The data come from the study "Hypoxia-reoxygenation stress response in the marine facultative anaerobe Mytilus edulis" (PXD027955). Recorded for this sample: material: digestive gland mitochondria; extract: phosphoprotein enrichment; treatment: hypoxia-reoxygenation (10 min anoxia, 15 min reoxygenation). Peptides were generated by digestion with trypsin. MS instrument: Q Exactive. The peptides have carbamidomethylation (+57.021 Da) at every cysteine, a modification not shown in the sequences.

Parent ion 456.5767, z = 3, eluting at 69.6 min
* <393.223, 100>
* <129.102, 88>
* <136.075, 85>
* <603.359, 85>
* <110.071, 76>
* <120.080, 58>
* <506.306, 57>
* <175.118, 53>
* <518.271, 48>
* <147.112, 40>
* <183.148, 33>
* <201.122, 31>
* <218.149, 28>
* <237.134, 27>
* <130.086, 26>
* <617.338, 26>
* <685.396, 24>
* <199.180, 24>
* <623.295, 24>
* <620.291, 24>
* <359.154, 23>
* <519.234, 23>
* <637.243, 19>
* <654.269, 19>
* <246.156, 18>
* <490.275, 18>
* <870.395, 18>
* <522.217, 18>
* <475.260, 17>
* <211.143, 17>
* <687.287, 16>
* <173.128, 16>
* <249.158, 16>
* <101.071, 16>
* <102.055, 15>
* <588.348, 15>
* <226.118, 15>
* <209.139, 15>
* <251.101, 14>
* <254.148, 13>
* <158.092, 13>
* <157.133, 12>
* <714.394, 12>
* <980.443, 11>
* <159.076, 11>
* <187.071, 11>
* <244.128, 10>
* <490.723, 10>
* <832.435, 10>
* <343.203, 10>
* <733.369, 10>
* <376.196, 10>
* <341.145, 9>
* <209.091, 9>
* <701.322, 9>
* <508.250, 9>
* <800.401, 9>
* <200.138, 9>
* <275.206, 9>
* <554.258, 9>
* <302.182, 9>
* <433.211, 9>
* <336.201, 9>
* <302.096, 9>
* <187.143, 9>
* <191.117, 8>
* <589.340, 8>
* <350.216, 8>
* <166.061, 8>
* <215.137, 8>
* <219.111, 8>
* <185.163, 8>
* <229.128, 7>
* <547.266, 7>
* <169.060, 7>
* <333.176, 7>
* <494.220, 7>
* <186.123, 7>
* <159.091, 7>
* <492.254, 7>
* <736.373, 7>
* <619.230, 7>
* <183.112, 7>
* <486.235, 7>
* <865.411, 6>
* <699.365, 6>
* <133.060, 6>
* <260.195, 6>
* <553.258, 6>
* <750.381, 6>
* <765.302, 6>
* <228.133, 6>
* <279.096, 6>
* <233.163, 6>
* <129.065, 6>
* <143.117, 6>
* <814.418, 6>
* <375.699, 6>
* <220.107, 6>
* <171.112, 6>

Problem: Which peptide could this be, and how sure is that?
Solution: EGIVHVLTGEDAK (99%)

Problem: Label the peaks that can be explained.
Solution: a1 (102.06); imm H (110.07); y1-H2O (129.10); y1-NH3 (130.09); y1 (147.11); a2 (159.08); b2-H2O (169.06); b2 (187.07); y2-H2O (200.14); y2-NH3 (201.12); y2 (218.15); internal GED (302.10); y3 (333.18); internal VHV (336.20); internal IVH (350.22); b10²⁺ (518.27); y5 (519.23); b6-H2O (617.34); y6 (620.29); y7 (733.37); y8-H2O (814.42); y8 (832.44)

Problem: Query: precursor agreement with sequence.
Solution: Using the theoretical m/z of 456.5770, one obtains an error of -0.7 ppm.